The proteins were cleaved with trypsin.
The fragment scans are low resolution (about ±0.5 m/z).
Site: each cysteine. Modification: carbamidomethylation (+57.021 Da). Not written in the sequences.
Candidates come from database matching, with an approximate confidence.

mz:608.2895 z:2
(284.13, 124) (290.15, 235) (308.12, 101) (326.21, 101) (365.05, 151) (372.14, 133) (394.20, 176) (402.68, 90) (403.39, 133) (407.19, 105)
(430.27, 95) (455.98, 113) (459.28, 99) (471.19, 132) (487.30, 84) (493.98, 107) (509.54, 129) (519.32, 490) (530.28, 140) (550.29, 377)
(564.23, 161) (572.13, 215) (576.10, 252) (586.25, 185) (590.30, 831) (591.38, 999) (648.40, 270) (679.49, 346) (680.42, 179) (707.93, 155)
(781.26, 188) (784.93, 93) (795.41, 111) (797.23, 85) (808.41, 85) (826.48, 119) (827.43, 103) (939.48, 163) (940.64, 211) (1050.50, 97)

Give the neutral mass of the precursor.
Neutral mass: 1214.564 Da; formula: (m/z − 1.00728) × 2.

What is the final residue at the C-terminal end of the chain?
R = arginine.

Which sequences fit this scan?
EM[Oxidation]LFEFIDR, 99%

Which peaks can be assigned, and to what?
290.15 [y2] | 372.14 [b3-H2O] | 403.39 [y3] | 519.32 [b4-H2O] | 550.29 [y4] | 648.40 [b5-H2O] | 679.49 [y5] | 680.42 [y5 isotope] | 795.41 [b6-H2O] | 808.41 [y6-H2O] | 826.48 [y6] | 939.48 [y7]

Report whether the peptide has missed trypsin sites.
The peptide contains none.

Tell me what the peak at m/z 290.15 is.
The peak at m/z 290.15 belongs to y2, i.e. the last 2 residues (DR), charge 1+.

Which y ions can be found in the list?
y2, y3, y4, y5, y6 and y7.

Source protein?
mRNA-capping enzyme (RNGTT, O60942), residues 556 to 564.